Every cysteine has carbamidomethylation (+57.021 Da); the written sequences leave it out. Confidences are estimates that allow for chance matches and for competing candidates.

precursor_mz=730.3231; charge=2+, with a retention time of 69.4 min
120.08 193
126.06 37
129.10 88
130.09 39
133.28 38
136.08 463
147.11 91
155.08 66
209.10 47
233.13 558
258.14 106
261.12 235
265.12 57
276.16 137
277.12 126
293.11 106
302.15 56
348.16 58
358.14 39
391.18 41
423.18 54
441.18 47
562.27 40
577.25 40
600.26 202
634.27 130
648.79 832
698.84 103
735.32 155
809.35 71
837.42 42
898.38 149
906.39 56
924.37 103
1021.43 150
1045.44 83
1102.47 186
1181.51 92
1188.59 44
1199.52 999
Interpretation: YPPGFYTGADDEK
How sure: 99%
Calculated monoisotopic mass: 1458.6303 Da
Mass error: +0.9 ppm
Cleavages seen: 11 of 12
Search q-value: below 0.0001
Measured neutral mass: 1458.632 Da
Order not shown by the fragments: A9-D10
Marked peaks:
1199.52 y11
648.79 y12²⁺
233.13 a2
136.08 Imm-Y
261.12 b2
600.26 y11²⁺
120.08 Imm-F
1102.47 y10
735.32 y7
898.38 y8
276.16 y2
634.27 y6
258.14 y2-H2O
1181.51 y11-H2O
147.11 y1
129.10 y1-H2O
1045.44 y9
155.08 internal PG
265.12 internal YT
302.15 internal PGF
441.18 y8-NH3²⁺
391.18 y3
562.27 b5
577.25 y5
130.09 y1-NH3

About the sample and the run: Proteins were subjected to digestion with trypsin. How were the ions fragmented? By HCD.